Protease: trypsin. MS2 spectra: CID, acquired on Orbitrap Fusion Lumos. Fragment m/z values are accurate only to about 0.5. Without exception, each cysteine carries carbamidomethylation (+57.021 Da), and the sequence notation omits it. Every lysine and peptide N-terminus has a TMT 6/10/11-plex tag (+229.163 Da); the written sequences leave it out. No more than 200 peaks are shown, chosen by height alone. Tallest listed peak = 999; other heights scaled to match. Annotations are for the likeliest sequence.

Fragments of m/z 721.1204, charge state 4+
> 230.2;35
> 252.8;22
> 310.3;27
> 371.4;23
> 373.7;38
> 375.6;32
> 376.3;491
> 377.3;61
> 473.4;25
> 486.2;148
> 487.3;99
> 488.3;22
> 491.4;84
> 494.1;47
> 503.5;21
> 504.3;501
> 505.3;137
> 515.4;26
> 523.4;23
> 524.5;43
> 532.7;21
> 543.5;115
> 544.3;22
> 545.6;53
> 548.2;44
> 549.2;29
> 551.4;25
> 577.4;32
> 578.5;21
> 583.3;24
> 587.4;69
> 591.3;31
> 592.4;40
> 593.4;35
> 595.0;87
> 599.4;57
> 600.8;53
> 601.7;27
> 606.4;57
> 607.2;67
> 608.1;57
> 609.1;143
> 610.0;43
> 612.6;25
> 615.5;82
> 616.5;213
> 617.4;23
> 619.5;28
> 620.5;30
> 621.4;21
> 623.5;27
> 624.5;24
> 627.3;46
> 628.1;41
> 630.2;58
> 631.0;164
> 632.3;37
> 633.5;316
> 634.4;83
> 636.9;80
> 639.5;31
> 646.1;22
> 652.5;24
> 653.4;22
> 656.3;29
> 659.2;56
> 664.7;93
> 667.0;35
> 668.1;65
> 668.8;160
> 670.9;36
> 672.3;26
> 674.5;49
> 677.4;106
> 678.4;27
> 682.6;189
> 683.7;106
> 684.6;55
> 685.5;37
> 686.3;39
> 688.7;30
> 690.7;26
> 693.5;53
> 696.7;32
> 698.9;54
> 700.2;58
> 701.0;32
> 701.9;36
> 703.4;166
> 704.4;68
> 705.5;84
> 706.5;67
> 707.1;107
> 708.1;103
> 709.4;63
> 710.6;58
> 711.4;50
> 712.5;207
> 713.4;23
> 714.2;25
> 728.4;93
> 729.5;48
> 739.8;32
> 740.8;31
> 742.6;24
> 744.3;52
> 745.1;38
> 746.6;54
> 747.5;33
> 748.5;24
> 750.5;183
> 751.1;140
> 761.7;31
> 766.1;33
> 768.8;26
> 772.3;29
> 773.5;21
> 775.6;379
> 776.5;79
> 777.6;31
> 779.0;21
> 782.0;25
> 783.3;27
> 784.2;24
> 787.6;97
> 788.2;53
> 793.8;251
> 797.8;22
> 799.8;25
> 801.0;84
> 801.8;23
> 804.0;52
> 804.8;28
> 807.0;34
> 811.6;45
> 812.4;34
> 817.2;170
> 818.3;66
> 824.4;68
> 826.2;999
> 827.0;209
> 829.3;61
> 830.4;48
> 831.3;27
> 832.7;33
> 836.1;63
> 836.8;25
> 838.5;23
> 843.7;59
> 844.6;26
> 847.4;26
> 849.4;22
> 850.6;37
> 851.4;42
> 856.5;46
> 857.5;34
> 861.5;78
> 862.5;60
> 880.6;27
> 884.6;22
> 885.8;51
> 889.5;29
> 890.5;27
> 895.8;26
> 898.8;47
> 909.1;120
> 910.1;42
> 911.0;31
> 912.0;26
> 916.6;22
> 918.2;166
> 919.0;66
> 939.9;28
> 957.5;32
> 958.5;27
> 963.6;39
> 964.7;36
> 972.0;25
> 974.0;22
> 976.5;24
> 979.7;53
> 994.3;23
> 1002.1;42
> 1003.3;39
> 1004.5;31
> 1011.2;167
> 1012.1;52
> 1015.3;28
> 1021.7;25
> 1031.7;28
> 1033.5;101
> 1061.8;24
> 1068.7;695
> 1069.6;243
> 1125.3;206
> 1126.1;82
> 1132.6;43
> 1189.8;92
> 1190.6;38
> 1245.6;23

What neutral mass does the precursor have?
That works out to 2880.452 Da: (m/z − 1.00728) × 4.

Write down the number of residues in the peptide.
Peptide length = 20 residues.

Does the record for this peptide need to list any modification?
None.

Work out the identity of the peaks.
826.2 b12++ | 1068.7 b16++ | 504.3 y2 | 376.3 y1 | 775.6 b11++ | 633.5 y3 | 616.5 y8++ or y3-NH3 | 1125.3 b17++ | 682.6 b9++ | 817.2 b12-H2O++ | 1011.2 b15++ | 918.2 b14++ | 609.1 b8++ | 751.1 y11-H2O++ | 505.3 y2 isotope | 909.1 b14-H2O++ | 543.5 b7++ | 728.4 y4-H2O | 1189.8 b18++ | 634.4 y3 isotope | 615.5 y3-H2O | 861.5 y5 | 746.6 y4 | 747.5 y4 isotope

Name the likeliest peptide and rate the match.
FIDHLMVMFGETPSWDLEQK, 99%

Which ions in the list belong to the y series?
y1, y2, y3, y4 and y5.

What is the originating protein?
Tetratricopeptide repeat protein 4 (TTC4, O95801), residues 300 to 319.

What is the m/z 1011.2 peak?
m/z 1011.2, ion b15++, the first 15 residues (FIDHLMVMFGETPSW), charge 2+.

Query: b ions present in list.
b7, b8, b9, b11, b12, b14, b15, b16, b17 and b18.